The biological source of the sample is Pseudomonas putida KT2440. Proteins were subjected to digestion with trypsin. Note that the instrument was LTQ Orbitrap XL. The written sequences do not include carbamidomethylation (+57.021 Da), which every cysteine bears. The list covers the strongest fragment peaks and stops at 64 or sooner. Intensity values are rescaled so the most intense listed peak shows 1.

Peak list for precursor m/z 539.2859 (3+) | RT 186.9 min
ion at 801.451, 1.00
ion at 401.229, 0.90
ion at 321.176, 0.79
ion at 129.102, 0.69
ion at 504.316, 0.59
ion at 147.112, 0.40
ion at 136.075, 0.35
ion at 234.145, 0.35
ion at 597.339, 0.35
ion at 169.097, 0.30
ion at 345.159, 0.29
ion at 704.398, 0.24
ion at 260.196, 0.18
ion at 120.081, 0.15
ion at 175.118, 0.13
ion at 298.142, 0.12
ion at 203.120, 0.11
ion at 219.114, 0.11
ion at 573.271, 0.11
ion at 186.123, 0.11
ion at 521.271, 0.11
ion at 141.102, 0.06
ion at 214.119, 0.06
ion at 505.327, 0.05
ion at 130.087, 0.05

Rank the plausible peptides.
MVNVEELPAEPFLK (very strong)

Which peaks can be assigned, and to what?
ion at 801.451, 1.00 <y7>
ion at 401.229, 0.90 <y7^2>
ion at 321.176, 0.79 <unknown>
ion at 129.102, 0.69 <y1-18>
ion at 504.316, 0.59 <y4>
ion at 147.112, 0.40 <y1>
ion at 136.075, 0.35 <unknown>
ion at 234.145, 0.35 <unknown>
ion at 597.339, 0.35 <unknown>
ion at 169.097, 0.30 <internal-PA>
ion at 345.159, 0.29 <b3>
ion at 704.398, 0.24 <y6>
ion at 260.196, 0.18 <y2>
ion at 120.081, 0.15 <F immonium>
ion at 175.118, 0.13 <unknown>
ion at 298.142, 0.12 <internal-PAE>
ion at 203.120, 0.11 <a2>
ion at 219.114, 0.11 <unknown>
ion at 573.271, 0.11 <b5>
ion at 186.123, 0.11 <internal-VN-28>
ion at 521.271, 0.11 <unknown>
ion at 141.102, 0.06 <internal-PA-28>
ion at 214.119, 0.06 <internal-VN>
ion at 505.327, 0.05 <unknown>
ion at 130.087, 0.05 <y1-17>

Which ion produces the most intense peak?
You are looking at y7 at m/z 801.451, which corresponds to the last 7 residues (PAEPFLK), charge 1+.

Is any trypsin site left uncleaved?
No.

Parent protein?
Saccharopine dehydrogenase (PP_2928, Q88IS1), residues 377 to 390.